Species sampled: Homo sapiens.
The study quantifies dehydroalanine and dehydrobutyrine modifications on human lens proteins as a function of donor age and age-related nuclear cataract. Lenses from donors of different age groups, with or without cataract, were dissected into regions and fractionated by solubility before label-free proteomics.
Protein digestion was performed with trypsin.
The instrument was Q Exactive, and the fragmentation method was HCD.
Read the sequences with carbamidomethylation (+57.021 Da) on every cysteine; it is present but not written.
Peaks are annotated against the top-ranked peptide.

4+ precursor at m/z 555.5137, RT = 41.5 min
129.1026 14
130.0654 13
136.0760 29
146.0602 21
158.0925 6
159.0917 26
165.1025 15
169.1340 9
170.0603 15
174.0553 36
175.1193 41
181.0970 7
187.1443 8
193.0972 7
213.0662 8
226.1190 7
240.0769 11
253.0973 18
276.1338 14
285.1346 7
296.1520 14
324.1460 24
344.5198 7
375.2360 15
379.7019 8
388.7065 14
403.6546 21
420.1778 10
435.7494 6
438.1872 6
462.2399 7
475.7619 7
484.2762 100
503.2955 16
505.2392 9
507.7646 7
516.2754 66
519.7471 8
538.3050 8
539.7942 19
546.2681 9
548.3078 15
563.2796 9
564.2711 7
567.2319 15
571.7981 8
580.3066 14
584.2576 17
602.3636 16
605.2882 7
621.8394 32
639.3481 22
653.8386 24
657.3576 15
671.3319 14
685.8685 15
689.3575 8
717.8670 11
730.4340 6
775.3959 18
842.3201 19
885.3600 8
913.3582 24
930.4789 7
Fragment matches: 175.12: y1; 516.28: y8^2+; 344.52: y8^3+; 580.31: y9^2+; 653.84: y10^2+; 689.36: y11^2+; 717.87: y12^2+; 324.15: b2; 438.19: b3; 567.23: b4; 842.32: b6; 913.36: b7; 158.09: y1-17; 484.28: y8-64^2+; 507.76: y8-17^2+; 548.31: y9-64^2+; 621.84: y10-64^2+; 657.36: y11-64^2+; 685.87: y12-64^2+; 420.18: b3-18; 296.15: a2; 885.36: a7; 276.13: internal GAF; 159.09: imm(W)
Interpretation: HWNEW(diox)GAFQPQM(ox)QSLRR
Conf.: medium, 80%
Alternatives: HWNEW(diox)GAFQP(ox)QMQSLRR - very low, 10%
These differ only in where the modification sits.
From protein: Beta-crystallin B1 (CRYBB1, P53674)
Protein positions: 215-231
Measured neutral mass: 2218.026 Da